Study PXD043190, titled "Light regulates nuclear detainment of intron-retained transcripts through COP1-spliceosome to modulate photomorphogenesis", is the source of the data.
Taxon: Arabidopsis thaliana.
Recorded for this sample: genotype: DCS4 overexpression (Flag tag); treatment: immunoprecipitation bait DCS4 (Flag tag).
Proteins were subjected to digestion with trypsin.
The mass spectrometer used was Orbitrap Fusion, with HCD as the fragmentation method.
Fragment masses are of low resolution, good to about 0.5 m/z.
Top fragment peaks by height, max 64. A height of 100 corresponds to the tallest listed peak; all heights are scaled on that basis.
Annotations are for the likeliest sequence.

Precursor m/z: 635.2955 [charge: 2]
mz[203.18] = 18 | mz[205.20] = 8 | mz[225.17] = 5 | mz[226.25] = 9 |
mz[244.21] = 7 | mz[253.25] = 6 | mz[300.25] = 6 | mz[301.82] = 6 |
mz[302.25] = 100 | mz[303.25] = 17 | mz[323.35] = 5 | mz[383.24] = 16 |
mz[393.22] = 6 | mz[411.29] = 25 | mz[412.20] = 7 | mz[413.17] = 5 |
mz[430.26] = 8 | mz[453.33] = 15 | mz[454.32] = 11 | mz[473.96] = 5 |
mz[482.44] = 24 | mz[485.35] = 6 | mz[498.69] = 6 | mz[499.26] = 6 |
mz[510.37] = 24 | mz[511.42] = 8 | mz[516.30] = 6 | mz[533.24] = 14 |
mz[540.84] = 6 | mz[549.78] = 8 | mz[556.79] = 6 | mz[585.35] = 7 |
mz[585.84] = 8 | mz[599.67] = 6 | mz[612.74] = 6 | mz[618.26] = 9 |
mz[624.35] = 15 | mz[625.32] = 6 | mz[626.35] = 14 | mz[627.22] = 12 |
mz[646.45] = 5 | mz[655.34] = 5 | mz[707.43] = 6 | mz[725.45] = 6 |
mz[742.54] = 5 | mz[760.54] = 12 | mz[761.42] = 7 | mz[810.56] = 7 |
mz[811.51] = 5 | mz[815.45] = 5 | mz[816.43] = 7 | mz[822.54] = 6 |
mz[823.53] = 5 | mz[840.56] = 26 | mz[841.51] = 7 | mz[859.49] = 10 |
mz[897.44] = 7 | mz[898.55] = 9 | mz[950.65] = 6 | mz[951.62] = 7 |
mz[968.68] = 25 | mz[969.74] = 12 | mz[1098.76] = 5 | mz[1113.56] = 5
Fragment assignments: 302.25 = y2, 840.56 = b8, 968.68 = b9, 411.29 = b4, 510.37 = b5, 383.24 = a4, 624.35 = b6, 626.35 = p-H2O++, 760.54 = y6, 969.74 = b9 M+1, 859.49 = y7, 205.20 = y1, 511.42 = b5 M+1, 412.20 = b4 M+1, 951.62 = b9-NH3, 761.42 = y6 M+1, 725.45 = b7, 707.43 = b7-H2O, 822.54 = b8-H2O, 625.32 = b6 M+1, 393.22 = b4-H2O, 646.45 = y5, 742.54 = y6-H2O
Call: ASDHVNTDKPW
Reliability: 0.99
Close rivals: none close
Chemical formula: C55H80N16O19
Precursor mass error: -1.7 ppm
Share of listed intensity explained: 52%
Bond coverage: 7 of 10
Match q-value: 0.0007
Protein match: Large ribosomal subunit protein uL13c (RPL13, Q9SYL9)
Position in protein: 95-105
Taxon: Arabidopsis thaliana
Measured neutral mass: 1268.576 Da
Residues the ladder does not order: A1-H4